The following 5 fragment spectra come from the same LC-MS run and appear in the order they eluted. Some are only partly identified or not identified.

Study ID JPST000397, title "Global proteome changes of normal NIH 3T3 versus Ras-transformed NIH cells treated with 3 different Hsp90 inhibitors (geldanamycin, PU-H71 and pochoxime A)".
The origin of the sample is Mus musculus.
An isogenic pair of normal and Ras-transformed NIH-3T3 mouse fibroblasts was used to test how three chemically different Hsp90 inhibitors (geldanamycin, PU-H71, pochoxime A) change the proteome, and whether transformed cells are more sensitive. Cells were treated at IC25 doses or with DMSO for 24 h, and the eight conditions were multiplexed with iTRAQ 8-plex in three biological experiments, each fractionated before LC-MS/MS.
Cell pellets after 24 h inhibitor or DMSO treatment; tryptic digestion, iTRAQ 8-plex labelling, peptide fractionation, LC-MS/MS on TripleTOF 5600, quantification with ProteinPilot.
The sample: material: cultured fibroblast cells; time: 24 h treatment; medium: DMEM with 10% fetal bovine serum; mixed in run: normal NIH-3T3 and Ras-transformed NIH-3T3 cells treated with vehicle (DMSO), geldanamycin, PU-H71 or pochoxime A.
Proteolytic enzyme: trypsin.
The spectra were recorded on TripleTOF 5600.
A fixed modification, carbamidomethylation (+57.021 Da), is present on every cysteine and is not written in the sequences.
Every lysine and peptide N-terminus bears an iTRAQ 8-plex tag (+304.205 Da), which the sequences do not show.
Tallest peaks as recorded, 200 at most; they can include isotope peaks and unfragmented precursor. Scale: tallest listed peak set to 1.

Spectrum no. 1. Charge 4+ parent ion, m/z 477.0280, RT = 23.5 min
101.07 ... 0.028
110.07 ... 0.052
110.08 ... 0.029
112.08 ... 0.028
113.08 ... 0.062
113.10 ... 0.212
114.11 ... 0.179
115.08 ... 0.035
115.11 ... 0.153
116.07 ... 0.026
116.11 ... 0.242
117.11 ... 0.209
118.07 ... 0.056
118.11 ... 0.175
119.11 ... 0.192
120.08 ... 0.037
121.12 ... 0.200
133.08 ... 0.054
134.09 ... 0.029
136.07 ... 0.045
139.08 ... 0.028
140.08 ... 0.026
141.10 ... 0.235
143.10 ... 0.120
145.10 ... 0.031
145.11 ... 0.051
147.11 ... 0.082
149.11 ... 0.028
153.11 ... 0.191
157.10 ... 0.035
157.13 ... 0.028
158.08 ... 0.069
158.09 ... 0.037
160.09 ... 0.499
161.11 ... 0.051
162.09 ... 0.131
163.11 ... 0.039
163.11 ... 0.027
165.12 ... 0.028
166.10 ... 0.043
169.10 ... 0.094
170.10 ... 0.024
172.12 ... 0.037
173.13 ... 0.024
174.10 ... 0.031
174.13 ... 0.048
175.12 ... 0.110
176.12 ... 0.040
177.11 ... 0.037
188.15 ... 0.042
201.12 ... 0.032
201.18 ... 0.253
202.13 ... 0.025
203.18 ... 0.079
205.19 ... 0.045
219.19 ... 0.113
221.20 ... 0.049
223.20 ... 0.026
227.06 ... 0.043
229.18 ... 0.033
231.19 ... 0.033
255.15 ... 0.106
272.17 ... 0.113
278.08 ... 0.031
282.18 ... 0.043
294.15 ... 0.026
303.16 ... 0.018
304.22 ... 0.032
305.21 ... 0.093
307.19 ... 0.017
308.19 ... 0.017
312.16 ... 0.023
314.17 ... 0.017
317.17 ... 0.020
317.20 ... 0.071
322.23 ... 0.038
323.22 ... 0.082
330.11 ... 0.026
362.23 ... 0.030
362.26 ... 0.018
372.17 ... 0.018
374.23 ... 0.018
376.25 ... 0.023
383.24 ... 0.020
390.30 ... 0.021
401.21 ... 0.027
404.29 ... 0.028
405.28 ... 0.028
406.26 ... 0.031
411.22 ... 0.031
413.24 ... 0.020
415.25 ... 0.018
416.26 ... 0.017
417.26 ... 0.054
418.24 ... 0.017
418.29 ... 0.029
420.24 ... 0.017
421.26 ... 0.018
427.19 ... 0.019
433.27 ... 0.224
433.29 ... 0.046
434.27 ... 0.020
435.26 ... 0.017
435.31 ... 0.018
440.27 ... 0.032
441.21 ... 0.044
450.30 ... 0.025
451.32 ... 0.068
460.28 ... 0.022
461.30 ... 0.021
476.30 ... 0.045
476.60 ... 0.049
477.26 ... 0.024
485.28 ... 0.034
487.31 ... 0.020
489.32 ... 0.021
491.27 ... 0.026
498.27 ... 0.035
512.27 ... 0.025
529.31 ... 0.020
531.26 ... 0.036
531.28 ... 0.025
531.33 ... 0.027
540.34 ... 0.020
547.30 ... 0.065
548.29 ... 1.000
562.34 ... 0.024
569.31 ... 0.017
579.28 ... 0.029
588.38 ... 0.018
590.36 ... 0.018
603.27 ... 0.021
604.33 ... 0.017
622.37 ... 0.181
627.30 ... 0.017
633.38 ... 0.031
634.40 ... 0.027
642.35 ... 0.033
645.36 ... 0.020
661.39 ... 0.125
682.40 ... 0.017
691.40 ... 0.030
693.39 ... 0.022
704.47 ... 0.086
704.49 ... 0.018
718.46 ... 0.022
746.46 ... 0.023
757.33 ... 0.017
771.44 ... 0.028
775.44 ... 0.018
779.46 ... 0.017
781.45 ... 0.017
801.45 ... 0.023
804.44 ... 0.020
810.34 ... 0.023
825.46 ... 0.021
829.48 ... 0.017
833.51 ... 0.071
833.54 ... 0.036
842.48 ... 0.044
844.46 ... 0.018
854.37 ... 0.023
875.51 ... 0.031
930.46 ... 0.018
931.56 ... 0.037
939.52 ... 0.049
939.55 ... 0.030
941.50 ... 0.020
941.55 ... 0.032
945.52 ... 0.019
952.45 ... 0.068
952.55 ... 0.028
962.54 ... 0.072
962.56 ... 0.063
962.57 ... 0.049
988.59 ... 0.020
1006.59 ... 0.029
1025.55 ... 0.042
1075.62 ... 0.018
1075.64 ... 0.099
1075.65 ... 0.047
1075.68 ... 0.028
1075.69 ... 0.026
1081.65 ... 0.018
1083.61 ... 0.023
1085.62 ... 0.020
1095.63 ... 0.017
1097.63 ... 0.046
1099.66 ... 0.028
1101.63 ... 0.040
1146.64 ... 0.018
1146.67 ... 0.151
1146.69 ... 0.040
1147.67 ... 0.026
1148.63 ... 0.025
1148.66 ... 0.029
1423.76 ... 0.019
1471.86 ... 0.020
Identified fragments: none made
Possible peptides: unidentified
Observed mass: 1904.083 Da

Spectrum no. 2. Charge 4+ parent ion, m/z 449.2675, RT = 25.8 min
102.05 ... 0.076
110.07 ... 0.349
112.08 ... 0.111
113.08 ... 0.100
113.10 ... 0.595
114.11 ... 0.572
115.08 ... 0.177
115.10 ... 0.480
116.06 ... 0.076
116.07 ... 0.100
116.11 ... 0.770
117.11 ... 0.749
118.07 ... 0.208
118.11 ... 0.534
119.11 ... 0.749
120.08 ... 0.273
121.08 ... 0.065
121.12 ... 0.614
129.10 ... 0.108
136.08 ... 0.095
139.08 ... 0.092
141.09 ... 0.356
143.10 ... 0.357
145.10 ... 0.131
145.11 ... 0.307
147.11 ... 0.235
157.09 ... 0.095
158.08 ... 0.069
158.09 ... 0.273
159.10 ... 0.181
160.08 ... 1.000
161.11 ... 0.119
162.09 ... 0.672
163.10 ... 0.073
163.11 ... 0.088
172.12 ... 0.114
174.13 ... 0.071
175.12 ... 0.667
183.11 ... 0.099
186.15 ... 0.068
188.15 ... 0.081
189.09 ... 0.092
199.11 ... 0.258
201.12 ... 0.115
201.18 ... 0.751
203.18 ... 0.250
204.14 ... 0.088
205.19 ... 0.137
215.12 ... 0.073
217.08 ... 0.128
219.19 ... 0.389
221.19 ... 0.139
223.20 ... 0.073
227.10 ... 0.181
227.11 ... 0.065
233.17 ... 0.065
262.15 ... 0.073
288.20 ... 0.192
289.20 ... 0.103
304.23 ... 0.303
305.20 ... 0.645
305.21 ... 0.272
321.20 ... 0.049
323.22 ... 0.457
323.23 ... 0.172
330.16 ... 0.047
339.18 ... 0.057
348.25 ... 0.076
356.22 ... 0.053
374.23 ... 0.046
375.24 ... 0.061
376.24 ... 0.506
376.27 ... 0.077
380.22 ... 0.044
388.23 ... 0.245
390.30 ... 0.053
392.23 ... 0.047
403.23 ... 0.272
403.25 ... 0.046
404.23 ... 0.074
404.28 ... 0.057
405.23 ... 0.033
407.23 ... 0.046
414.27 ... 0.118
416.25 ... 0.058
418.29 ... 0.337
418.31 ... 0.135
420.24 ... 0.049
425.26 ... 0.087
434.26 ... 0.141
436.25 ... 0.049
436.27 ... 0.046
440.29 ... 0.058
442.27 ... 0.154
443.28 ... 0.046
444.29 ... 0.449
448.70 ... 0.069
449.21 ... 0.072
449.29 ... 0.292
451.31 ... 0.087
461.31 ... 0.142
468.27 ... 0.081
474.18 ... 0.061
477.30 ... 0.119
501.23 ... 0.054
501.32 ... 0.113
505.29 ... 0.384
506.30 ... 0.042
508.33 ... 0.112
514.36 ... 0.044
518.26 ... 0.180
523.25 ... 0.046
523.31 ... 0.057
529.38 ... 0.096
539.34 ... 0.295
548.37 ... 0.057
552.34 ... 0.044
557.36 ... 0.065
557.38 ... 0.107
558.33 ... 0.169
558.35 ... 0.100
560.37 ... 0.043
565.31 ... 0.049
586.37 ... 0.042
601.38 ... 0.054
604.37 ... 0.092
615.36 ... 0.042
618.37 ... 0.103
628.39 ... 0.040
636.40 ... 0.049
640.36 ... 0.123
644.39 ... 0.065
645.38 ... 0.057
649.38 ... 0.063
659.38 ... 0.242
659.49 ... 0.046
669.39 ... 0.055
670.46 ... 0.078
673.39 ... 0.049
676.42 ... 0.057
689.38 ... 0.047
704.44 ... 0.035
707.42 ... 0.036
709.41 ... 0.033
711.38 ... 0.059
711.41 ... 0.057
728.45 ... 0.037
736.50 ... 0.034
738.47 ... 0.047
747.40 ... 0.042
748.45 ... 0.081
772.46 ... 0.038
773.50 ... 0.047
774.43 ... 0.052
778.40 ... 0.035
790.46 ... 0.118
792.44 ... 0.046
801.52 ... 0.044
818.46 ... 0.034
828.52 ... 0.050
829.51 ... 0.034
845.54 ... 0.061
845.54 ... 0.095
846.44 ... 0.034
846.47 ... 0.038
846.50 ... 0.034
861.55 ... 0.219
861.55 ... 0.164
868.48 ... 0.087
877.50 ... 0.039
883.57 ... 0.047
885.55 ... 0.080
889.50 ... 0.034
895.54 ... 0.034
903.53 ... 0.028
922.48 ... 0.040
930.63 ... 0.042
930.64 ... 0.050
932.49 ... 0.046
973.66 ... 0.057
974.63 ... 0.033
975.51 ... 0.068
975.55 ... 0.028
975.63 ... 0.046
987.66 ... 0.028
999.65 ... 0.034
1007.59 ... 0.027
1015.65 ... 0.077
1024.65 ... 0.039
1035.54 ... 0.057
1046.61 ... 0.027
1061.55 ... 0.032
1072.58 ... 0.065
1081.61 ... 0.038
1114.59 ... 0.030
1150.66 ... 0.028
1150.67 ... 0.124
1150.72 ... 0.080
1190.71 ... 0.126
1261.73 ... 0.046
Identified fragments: none made
Possible peptides: no confident match
Observed mass: 1793.041 Da

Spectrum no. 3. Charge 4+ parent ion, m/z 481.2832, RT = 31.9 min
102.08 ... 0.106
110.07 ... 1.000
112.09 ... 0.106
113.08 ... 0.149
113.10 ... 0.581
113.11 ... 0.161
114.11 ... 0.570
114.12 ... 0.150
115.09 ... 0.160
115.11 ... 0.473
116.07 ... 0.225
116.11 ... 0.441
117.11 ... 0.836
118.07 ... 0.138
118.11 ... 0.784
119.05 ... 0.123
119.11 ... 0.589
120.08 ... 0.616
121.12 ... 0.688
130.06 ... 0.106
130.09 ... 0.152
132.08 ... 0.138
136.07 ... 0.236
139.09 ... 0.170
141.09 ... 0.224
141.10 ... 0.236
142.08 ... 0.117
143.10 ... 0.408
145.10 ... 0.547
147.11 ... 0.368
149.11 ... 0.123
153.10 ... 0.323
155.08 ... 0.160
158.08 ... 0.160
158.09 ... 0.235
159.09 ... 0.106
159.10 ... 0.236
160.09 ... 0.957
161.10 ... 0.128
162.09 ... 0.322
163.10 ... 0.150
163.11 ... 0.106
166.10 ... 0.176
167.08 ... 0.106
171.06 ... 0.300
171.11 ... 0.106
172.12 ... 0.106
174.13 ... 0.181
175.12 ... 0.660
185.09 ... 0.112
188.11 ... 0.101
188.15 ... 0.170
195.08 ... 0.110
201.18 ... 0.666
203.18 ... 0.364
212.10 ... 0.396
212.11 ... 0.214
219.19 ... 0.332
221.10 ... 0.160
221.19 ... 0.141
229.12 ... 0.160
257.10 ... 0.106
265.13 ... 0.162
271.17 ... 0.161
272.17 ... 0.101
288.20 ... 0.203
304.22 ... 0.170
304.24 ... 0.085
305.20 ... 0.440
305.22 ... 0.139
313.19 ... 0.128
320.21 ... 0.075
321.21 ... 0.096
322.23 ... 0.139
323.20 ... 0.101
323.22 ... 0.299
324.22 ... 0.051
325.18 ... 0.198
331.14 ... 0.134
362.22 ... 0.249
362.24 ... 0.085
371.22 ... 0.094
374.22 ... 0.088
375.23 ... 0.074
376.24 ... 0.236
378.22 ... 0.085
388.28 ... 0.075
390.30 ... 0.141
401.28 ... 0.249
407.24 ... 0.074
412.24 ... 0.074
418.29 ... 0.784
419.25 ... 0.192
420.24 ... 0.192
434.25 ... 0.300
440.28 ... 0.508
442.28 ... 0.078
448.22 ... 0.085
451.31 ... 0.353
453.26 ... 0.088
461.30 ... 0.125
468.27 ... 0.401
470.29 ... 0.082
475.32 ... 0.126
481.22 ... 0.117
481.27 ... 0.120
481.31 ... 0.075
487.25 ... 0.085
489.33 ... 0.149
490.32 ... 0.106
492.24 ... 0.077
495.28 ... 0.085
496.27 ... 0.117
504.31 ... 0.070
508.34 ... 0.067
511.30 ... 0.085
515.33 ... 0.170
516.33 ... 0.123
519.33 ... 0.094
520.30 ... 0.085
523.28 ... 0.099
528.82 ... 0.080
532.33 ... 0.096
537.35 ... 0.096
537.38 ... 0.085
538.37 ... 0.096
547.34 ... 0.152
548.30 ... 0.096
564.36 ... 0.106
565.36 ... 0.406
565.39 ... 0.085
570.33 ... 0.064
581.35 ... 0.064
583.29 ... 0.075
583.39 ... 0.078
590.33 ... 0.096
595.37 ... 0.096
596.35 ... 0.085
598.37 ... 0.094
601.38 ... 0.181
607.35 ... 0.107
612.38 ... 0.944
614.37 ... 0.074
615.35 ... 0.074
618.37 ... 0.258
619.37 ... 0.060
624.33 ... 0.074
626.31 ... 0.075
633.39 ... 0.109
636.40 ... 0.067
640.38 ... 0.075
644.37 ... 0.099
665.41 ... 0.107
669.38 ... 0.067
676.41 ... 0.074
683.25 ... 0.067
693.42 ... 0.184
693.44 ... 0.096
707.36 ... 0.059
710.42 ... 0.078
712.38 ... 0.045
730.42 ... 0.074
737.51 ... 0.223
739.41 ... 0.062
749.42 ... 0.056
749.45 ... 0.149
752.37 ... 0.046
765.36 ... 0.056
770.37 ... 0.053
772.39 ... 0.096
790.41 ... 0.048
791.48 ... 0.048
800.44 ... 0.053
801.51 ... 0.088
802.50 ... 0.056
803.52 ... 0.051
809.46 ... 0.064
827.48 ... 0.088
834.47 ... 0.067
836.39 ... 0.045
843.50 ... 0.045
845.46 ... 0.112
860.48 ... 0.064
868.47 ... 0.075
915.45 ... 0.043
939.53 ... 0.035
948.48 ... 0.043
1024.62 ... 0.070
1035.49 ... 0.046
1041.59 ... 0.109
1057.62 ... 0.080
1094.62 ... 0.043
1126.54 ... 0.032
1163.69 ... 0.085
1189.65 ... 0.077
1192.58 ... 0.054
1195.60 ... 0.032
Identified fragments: 175.12 is y1 +R, 288.20 is y2 +I, 401.28 is y3 +I, 515.33 is y4 +N, 612.38 is y5 +P, 418.29 is b1 +L, 489.33 is b2 +A, 158.09 is y1-NH3, 271.17 is y2-NH3, 492.24 is y8-H2O^2, 532.33 is b4-H2O^2, 390.30 is a1, 112.09 is Imm-R-NH3, 113.10 is reporter, 113.11 is reporter, 114.11 is reporter, 114.12 is reporter, 115.11 is reporter, 116.11 is reporter, 117.11 is reporter, 118.11 is reporter, 119.11 is reporter, 121.12 is reporter
Possible peptides:
1) LAKCNDPNIIR (0.90)
Molecular formula: C69[13C]14H144N24[15N]2O23S
Precursor error: +0.4 ppm
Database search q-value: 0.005
Observed mass: 1921.104 Da

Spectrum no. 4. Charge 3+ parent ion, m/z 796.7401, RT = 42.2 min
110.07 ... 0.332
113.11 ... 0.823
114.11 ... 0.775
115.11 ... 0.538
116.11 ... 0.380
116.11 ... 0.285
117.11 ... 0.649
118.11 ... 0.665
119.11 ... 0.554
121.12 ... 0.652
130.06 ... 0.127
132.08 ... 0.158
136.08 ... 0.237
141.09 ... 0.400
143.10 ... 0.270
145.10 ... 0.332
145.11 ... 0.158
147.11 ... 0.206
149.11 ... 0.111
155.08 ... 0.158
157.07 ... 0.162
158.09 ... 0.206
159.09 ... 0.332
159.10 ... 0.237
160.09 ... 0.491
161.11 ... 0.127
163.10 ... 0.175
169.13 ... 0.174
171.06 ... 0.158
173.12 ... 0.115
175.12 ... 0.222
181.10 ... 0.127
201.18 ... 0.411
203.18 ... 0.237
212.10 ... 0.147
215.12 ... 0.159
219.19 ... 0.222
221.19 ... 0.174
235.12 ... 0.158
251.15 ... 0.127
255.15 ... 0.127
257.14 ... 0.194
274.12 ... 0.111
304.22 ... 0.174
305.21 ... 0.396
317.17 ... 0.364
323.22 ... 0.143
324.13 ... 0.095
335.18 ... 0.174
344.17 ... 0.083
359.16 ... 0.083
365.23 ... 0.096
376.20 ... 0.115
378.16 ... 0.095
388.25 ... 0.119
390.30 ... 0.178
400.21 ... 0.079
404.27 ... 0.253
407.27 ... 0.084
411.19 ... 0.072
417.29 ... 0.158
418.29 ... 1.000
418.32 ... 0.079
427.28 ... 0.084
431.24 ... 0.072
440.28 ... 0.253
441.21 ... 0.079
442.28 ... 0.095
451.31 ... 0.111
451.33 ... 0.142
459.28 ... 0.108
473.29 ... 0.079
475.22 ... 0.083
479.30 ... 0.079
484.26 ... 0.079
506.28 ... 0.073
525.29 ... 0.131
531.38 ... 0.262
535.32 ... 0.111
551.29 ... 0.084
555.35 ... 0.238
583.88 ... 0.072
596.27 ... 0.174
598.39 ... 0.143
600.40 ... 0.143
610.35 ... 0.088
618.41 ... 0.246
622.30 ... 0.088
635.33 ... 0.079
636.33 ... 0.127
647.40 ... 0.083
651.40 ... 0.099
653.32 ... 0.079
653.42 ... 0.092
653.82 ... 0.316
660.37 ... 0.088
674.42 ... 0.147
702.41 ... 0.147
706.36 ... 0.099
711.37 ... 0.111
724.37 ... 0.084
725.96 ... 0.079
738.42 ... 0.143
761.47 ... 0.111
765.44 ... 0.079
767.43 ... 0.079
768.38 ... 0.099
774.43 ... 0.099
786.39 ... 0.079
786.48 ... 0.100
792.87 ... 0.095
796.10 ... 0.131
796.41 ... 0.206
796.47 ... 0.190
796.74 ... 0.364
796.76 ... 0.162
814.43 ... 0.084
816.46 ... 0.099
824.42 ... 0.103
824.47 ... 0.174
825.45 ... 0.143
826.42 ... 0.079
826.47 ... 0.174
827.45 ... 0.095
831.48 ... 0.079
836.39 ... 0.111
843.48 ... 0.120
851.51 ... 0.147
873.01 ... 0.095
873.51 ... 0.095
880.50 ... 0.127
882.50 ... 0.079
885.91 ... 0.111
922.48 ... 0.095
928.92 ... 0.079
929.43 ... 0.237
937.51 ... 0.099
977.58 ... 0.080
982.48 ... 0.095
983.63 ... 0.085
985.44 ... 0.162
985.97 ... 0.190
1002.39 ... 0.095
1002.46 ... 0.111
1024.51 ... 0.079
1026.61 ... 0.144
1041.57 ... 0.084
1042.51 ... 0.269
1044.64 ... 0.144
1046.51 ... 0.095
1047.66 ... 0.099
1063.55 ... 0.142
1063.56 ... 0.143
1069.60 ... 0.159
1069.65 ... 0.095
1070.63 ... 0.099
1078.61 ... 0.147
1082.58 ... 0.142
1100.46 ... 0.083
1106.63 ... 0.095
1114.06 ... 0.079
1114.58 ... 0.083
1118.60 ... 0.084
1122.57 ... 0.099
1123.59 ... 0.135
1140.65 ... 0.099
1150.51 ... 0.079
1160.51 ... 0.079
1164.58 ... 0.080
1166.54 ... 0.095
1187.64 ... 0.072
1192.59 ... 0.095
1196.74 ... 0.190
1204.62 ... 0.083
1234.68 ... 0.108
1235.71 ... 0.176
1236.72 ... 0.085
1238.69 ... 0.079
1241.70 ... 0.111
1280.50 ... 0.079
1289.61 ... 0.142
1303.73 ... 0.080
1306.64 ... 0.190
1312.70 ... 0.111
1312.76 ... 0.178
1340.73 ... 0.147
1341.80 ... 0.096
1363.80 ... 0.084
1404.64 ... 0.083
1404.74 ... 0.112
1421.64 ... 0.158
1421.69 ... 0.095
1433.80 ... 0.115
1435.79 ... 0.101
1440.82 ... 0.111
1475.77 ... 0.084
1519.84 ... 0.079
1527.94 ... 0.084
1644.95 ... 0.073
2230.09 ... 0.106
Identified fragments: none made
Possible peptides: unassigned
Observed mass: 2387.198 Da

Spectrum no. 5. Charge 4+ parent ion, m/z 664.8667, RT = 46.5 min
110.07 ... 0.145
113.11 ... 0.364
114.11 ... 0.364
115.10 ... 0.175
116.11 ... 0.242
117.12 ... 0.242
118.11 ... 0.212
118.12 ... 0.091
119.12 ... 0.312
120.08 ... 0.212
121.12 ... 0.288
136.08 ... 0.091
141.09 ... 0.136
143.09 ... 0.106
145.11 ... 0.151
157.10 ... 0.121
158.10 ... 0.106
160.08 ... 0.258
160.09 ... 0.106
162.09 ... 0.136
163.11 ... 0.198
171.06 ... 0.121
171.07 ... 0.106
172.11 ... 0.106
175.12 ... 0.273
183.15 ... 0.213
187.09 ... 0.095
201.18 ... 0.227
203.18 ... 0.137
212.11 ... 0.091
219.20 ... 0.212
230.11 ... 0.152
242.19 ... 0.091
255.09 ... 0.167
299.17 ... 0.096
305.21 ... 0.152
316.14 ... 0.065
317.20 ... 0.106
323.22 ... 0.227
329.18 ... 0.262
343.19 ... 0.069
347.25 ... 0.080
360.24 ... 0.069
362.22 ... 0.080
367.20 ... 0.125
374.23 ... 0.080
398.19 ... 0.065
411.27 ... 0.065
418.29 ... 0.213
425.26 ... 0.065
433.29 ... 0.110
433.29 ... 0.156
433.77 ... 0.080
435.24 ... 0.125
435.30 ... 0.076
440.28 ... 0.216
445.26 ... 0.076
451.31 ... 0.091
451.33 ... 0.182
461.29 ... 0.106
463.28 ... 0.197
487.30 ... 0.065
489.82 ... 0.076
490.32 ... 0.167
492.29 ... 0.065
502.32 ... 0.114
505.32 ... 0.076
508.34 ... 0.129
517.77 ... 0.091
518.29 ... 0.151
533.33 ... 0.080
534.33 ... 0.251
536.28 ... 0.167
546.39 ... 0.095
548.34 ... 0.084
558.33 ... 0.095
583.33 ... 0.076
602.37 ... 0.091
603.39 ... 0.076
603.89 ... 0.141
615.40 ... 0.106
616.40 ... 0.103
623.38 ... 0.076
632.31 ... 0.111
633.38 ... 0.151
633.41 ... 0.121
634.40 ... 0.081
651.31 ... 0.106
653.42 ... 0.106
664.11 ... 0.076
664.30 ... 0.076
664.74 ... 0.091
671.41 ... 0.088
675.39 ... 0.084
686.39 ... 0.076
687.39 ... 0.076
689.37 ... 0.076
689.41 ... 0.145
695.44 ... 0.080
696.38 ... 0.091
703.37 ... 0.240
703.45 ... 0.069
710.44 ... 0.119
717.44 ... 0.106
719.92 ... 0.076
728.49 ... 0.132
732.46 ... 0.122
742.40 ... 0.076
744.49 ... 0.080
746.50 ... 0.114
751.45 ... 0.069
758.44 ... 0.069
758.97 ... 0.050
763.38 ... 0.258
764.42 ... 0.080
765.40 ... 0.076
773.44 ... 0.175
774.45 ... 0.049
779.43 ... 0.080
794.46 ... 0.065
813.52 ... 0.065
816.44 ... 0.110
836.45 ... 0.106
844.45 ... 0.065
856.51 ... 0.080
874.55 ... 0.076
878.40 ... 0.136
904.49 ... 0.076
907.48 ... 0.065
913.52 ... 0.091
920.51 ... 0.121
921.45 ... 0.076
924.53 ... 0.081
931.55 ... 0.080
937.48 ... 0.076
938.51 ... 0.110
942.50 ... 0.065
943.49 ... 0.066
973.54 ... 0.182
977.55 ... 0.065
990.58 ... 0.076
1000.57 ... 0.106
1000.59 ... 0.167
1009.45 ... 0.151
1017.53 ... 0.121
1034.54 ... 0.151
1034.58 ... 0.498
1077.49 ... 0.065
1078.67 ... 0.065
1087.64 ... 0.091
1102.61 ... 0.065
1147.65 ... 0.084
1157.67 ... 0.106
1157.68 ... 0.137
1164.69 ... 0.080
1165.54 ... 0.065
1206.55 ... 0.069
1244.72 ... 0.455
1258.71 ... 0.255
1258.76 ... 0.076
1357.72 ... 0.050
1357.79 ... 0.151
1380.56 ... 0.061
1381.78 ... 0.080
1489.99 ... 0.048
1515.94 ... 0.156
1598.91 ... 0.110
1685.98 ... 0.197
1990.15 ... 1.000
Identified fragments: 175.12 is y1 +R, 518.29 is y4 +TLE, 763.38 is y6 +NM, 878.40 is y7 +D, 1009.45 is y8 +M, 433.77 is b2^2 +KE, 490.32 is b3^2 +L, 603.89 is b5^2 +VQ, 653.42 is b6^2 +V, 717.44 is b7^2 +Q, 632.31 is y5-NH3, 1206.55 is y10-NH3, 425.26 is b2-NH3^2, 758.97 is b8-H2O^2, 1990.15 is b12-H2O, 305.21 is whole tag, 113.11 is reporter, 114.11 is reporter, 115.10 is reporter, 116.11 is reporter, 117.12 is reporter, 118.11 is reporter, 118.12 is reporter, 119.12 is reporter, 121.12 is reporter
Possible peptides:
1) KELVQVQTLMDNMTLER (0.95)
Molecular formula: C100[13C]14H198N30[15N]2O35S2
Precursor error: -6.5 ppm
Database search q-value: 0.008
Observed mass: 2655.438 Da